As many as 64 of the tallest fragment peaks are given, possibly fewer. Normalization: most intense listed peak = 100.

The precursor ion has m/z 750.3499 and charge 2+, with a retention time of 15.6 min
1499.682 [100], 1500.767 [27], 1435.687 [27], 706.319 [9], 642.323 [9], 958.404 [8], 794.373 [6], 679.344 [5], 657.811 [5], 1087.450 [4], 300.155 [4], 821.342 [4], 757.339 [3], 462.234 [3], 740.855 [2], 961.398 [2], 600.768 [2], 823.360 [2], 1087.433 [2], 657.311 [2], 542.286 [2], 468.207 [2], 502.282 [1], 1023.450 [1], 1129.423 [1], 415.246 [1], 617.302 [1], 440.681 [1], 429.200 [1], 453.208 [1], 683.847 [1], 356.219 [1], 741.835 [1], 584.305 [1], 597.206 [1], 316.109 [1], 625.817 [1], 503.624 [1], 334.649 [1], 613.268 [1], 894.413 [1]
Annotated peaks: 462.234 = y4; 706.319 = y6 +PM(+15.99); 821.342 = y7 +D; 958.404 = y8 +H; 1087.450 = y9 +E; 600.768 = y10++ +L; 657.311 = y11++ +I; 300.155 = b3 +GEI; 542.286 = b5 +LE; 679.344 = b6 +H; 794.373 = b7 +D; 642.323 = y6-CH4SO; 1023.450 = y9-CH4SO; 741.835 = p-NH3++; 1499.682 = p
What it could be:
  GEILEHDPM(+15.99)ASER	90%
Theoretical neutral mass: 1498.6722 Da
Bonds covered: 7 of 12
Protein match: Small ribosomal subunit protein uS3 (rpsC, Q57CR4)
Species: Brucella abortus
Residues the ladder does not order: G1-E2, P8-M9, A10-R13

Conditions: Taxon: Brucella abortus. Conditions of this sample: material: cell lysate; extract: Strep-tag affinity pull-down of MpcA (MagStrep XT beads). Digestion enzyme: trypsin. The instrument used was timsTOF Pro.